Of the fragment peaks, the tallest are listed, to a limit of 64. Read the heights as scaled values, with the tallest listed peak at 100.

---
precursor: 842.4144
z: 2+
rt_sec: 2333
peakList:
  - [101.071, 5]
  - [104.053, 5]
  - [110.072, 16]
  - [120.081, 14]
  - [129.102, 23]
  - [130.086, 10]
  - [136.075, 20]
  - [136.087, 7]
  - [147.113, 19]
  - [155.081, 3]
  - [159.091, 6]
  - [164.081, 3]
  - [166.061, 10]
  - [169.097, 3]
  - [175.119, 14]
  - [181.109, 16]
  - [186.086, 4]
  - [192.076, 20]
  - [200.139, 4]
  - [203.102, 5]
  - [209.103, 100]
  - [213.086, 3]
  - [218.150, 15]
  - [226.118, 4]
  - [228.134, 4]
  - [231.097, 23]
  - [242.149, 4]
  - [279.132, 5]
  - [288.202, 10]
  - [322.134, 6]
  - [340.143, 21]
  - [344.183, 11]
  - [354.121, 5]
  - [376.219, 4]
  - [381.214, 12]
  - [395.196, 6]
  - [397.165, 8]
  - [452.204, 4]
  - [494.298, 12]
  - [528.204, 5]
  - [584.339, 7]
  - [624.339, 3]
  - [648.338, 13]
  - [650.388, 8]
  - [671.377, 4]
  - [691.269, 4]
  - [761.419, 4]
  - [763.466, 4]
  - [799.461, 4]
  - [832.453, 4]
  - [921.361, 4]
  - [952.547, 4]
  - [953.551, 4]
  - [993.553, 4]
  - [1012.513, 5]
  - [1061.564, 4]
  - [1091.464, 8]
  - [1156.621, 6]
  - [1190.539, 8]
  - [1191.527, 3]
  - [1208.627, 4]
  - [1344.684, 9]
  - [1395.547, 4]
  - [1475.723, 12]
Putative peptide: AHMGMYTELGVLYAK [confident, 99%]
PTMs: none
Elemental formula: C76H118N18O21S2
Error: -1.1 ppm
Intensity explained: 66%
Precursor neutral mass: 1682.814 Da
Ion assignments: 147.113 y1 | 218.150 y2 | 381.214 y3 | 494.298 y4 | 650.388 y6 | 763.466 y7 | 993.553 y9 | 1156.621 y10 | 1344.684 y12 | 1475.723 y13 | 209.103 b2 | 340.143 b3 | 397.165 b4 | 528.204 b5 | 691.269 b6 | 921.361 b8 | 1091.464 b10 | 1190.539 b11 | 129.102 y1-H2O | 130.086 y1-NH3 | 200.139 y2-H2O | 322.134 b3-H2O | 181.109 a2 | 203.102 TE-CO internal | 213.086 TE-H2O internal | 231.097 TE internal | 344.183 TEL internal | 104.053 immonium M | 110.072 immonium H | 136.075 immonium Y

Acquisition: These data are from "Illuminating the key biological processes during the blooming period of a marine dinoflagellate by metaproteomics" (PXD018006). Organism: Prorocentrum donghaiense. Sample details: material: cells (field phytoplankton); setting: coastal sea, dinoflagellate bloom area; extract: tryptic peptides, high-pH reversed-phase fraction. The proteins underwent trypsin digestion. These are HCD spectra acquired on Q Exactive HF.